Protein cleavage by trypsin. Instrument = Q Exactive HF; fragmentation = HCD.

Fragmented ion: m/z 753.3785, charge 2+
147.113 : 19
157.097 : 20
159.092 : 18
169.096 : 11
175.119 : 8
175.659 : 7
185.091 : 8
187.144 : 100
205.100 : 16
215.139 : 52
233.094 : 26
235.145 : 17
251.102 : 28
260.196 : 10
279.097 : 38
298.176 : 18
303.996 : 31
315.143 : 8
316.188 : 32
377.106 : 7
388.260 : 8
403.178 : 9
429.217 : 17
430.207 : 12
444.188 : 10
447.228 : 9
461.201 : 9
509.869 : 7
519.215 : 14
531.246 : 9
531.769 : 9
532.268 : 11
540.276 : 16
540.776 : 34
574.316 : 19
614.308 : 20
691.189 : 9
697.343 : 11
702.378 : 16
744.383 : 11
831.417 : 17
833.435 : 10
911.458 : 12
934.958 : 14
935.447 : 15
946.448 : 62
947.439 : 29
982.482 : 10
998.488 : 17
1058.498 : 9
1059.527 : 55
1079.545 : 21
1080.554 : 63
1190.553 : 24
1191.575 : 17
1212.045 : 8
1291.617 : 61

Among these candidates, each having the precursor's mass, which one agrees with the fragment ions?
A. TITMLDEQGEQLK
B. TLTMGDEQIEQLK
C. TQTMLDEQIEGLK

Answer A: TITMLDEQGEQLK.

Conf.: high, 99%
Peak identities:
y1	147.113
a2	187.144
TM-CO internal	205.100
b2	215.139
TM internal	233.094
y2	260.196
b3-H2O	298.176
b3	316.188
y3	388.260
b4-H2O	429.217
b4	447.228
y5	574.316
y6	702.378
precursor-H2O^2	744.383
y7	831.417
y8	946.448
y9	1059.527
y10	1190.553
y11	1291.617